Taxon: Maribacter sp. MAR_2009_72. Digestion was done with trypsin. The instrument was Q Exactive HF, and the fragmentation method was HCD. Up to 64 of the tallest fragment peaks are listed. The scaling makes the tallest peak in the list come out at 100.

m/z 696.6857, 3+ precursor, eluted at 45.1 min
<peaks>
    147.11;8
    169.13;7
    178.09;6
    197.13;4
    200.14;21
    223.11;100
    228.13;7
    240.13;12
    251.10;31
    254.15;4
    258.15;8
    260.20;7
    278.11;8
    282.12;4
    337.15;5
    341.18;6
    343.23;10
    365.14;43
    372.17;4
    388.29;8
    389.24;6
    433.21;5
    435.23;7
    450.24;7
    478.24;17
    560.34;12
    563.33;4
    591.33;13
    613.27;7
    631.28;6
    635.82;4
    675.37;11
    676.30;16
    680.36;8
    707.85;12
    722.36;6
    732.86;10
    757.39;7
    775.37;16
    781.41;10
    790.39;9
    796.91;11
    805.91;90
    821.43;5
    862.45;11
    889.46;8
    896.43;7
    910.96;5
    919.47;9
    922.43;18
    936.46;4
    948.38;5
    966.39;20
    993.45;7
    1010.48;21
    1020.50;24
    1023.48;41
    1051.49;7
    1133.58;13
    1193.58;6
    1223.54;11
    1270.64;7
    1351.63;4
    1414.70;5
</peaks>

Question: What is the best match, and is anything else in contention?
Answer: SYNLPVGSHIMVDDGDKIK (confidence 99%)

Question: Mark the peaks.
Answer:
ion	m/z
y1	147.11
PV-CO internal	169.13
PV internal	197.13
NL-CO internal	200.14
a2	223.11
NL internal	228.13
b2	251.10
PVG internal	254.15
y2	260.20
YN internal	278.11
GSH internal	282.12
a3	337.15
PVGS internal	341.18
b3	365.14
y3	388.29
y5	560.34
PVGSHI internal	591.33
y11 2+	635.82
y6	675.37
y13 2+	707.85
y14 2+	757.39
y7	790.39
y15-H2O 2+	796.91
y15 2+	805.91
y16 2+	862.45
y8	889.46
y17-NH3 2+	910.96
y17 2+	919.47
y9	1020.50
y10	1133.58
y11	1270.64
y13	1414.70
Probably co-isolated: SFHTSAYDGLNDTYQLEK, 3+, precursor 696.99. Ions: b3 372.17, y3 389.24, b6 631.28, y5 680.36, y6 781.41, y7 896.43, b9 966.39, y8 1010.48